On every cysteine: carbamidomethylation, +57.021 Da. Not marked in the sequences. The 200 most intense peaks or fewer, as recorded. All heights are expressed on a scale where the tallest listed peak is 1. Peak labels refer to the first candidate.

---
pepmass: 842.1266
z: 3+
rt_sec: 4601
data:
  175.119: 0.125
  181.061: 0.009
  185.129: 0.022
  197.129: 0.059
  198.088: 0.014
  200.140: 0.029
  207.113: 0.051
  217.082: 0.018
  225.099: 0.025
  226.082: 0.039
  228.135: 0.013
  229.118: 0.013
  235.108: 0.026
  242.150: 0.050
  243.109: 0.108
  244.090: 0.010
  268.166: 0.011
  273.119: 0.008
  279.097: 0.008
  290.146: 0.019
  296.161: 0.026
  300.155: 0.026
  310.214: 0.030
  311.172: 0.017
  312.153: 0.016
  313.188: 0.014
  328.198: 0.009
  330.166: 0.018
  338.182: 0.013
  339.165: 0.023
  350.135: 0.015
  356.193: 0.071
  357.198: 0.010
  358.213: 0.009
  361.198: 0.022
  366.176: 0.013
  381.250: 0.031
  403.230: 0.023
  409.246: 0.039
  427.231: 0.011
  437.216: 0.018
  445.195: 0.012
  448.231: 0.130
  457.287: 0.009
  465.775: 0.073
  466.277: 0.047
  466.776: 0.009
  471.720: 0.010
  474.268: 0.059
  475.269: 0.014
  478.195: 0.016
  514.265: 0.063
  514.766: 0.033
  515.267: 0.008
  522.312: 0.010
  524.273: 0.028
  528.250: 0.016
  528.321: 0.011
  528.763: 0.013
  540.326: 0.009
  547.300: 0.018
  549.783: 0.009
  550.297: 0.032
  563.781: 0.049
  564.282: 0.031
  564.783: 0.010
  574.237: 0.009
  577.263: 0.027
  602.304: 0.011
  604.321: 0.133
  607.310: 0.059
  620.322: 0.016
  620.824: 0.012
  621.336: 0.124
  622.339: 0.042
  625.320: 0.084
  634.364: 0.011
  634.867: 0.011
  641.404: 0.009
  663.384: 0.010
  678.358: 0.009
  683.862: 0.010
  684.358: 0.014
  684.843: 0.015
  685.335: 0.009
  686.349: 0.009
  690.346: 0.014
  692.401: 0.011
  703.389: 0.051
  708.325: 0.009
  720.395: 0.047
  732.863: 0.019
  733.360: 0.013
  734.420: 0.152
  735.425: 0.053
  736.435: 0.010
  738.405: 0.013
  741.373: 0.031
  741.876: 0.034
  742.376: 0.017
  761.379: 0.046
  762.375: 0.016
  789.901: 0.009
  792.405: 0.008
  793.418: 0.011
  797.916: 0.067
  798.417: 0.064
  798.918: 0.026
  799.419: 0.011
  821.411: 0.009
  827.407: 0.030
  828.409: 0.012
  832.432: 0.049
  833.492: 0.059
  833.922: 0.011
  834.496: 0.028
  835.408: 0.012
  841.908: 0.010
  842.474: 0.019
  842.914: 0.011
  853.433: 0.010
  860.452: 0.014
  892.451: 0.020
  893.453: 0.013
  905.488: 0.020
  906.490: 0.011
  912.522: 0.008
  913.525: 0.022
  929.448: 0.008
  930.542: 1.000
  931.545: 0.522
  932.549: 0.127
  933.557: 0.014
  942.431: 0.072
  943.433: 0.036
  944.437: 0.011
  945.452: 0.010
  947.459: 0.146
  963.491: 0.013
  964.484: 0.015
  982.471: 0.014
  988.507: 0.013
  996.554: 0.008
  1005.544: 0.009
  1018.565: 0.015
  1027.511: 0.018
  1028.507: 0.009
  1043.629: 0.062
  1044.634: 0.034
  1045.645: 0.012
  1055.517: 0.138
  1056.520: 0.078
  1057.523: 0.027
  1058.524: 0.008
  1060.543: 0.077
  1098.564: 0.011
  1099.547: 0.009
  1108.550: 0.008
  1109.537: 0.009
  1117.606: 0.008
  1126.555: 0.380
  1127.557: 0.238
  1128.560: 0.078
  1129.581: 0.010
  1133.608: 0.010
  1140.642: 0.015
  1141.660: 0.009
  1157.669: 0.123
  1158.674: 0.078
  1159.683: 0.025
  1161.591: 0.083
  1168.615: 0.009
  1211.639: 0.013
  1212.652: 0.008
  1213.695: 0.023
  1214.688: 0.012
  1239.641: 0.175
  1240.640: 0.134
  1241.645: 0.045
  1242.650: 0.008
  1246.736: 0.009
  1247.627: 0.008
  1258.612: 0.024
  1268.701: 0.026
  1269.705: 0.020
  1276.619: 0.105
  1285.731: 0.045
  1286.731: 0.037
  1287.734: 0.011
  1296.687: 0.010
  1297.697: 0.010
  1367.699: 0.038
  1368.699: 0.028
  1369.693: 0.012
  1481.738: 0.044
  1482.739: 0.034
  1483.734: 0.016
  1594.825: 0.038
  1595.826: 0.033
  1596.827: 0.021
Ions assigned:
y1	175.119
internal-IA	185.129
internal-PV	197.129
internal-QV-CO	200.140
a2	207.113
internal-QV	228.135
internal-DI	229.118
b2	235.108
internal-IQ	242.150
internal-QN	243.109
internal-DQ	244.090
y2-NH3	273.119
internal-YD	279.097
y2	290.146
internal-DIA	300.155
internal-LPV	310.214
y5++	311.172
internal-AIQ	313.188
b3	350.135
internal-IQN	356.193
internal-IQN iso1	357.198
internal-IHD	366.176
y3	403.230
internal-AIQN	427.231
internal-HDIA	437.216
internal-PVLF	457.287
y8++	465.775
y8++ iso1	466.277
y8++ iso2	466.776
b8++	471.720
y4	474.268
y4 iso1	475.269
b4	478.195
y9++	522.312
internal-PVLFA	528.321
b10++	563.781
b10++ iso1	564.282
b10++ iso2	564.783
b5	577.263
b11++	620.322
b11++ iso1	620.824
y5	621.336
y5 iso1	622.339
y11-H2O++	634.364
y11-H2O++ iso1	634.867
internal-PVLFAI	641.404
b12++	684.358
b6	690.346
b13-NH3++	732.863
b13-NH3++ iso1	733.360
y6	734.420
y6 iso1	735.425
y6 iso2	736.435
b13++	741.373
b13++ iso1	741.876
b13++ iso2	742.376
b14++	797.916
b14++ iso1	798.417
b14++ iso2	798.918
a7	799.419
b7	827.407
b7 iso1	828.409
y7	833.492
y7 iso1	834.496
y8	930.542
y8 iso1	931.545
y8 iso2	932.549
y8 iso3	933.557
b8	942.431
b8 iso1	943.433
b8 iso2	944.437
b8 iso3	945.452
a9	1027.511
a9 iso1	1028.507
y9	1043.629
y9 iso1	1044.634
y9 iso2	1045.645
b9	1055.517
b9 iso1	1056.520
b9 iso2	1057.523
b9 iso3	1058.524
a10	1098.564
b10-H2O	1108.550
b10-NH3	1109.537
b10	1126.555
b10 iso1	1127.557
b10 iso2	1128.560
b10 iso3	1129.581
y10-NH3	1140.642
y10-NH3 iso1	1141.660
y10	1157.669
y10 iso1	1158.674
y10 iso2	1159.683
a11	1211.639
a11 iso1	1212.652
b11	1239.641
b11 iso1	1240.640
b11 iso2	1241.645
b11 iso3	1242.650
y11-NH3	1268.701
y11-NH3 iso1	1269.705
y11	1285.731
y11 iso1	1286.731
y11 iso2	1287.734
b12	1367.699
b12 iso1	1368.699
b12 iso2	1369.693
b13	1481.738
b13 iso1	1482.739
b13 iso2	1483.734
b14	1594.825
b14 iso1	1595.826
b14 iso2	1596.827
Top hit: AYDQVIHDIAIQNLPVLFAIDR, high
Calculated monoisotopic mass: 2523.3486 Da
Explained intensity: 74%
Bonds covered: 20 of 21
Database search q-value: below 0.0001
Protein match: 1-deoxy-D-xylulose-5-phosphate synthase (dxs, Q7N0J7)
Position in protein: 399-420
Measured neutral mass: 2523.358 Da

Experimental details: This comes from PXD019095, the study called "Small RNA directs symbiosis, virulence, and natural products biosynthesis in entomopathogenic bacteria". The sample was sourced from Photorhabdus laumondii. Protease: trypsin. MS instrument: Q Exactive.